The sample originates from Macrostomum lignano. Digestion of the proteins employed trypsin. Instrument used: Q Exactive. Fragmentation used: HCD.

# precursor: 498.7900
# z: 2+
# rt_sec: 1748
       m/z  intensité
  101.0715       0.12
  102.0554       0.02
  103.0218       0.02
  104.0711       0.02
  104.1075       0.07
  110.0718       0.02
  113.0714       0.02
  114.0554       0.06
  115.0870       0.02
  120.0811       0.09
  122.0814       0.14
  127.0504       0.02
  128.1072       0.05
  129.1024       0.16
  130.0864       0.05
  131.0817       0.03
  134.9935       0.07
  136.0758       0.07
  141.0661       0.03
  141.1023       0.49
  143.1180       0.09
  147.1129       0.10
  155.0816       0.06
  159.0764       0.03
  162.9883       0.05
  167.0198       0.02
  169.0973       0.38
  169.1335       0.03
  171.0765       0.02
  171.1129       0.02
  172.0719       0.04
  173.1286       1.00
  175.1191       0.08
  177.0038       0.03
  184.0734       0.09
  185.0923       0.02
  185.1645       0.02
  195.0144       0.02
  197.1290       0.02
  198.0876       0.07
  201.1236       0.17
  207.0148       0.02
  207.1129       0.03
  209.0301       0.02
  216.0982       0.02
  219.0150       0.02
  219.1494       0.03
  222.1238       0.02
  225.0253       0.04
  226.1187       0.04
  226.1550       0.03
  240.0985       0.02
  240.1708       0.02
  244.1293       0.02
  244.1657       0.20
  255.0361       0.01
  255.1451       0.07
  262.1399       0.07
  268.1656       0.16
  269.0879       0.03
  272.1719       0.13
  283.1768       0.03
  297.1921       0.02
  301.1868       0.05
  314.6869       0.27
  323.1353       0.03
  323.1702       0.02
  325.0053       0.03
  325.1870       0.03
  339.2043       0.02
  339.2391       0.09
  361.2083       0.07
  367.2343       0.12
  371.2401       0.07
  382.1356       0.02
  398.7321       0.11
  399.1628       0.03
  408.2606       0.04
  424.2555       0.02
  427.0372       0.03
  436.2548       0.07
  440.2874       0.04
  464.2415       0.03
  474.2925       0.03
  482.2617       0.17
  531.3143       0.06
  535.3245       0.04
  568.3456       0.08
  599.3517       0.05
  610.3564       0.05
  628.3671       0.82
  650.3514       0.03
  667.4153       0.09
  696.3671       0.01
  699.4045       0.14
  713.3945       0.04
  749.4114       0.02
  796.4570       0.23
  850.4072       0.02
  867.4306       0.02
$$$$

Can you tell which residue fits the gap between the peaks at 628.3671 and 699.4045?
The observed gap, 71.0374, agrees with the residue mass of alanine (A), 71.0371.

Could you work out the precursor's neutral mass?
Evaluating 2 × (m/z − 1.00728) gives 995.565 Da.

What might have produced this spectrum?
TVPAPGLVDK
Match confidence: confident
Lower-ranked matches: -

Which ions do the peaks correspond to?
y1 = 147.1129, y2 = 262.1399, y3 = 361.2083, y4 = 474.2925, y5 = 531.3143, y6 = 628.3671, y6++ = 314.6869, y7 = 699.4045, y8 = 796.4570, y8++ = 398.7321, b2 = 201.1236, y1-H2O = 129.1024, y1-NH3 = 130.0864, y2-H2O = 244.1293, y6-H2O = 610.3564, a2 = 173.1286, APG internal = 226.1187, VPA internal = 268.1656, PAPG internal = 323.1702, APGL internal = 339.2043, PGLV internal = 367.2343, PAPGL internal = 436.2548, PGLVD internal = 482.2617, PAPGLV internal = 535.3245

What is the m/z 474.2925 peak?
That peak, m/z 474.2925, is y4: the last 4 residues (LVDK), charge 1+.

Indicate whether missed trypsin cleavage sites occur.
There are none.